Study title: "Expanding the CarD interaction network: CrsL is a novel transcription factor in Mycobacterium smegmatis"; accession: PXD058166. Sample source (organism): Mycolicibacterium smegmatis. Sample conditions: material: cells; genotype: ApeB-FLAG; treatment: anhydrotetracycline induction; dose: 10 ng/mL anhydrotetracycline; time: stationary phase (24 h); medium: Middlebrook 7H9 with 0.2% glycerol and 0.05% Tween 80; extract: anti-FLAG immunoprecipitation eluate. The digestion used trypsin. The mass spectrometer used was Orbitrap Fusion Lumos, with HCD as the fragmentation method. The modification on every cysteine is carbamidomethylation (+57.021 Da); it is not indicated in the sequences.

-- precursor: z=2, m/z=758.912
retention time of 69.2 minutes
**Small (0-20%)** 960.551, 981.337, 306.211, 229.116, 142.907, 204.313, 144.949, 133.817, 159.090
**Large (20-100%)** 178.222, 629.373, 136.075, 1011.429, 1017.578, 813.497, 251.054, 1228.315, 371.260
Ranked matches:
* LDEAAGFAIPFLPR	good
Share of listed intensity explained: 35%
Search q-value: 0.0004
Protein: histidine kinase (MSMEG_5663, A0R408)
Protein positions: 53-66
Measured neutral mass: 1515.809 Da
Stretches of unproven order: L1-D2, E3-A5, A8-I9, P10-R14
Peak assignments:
* 629.373 = y5
* 813.497 = y7 +AI
* 960.551 = y8 +F
* 1017.578 = y9 +G
* 229.116 = b2 +LD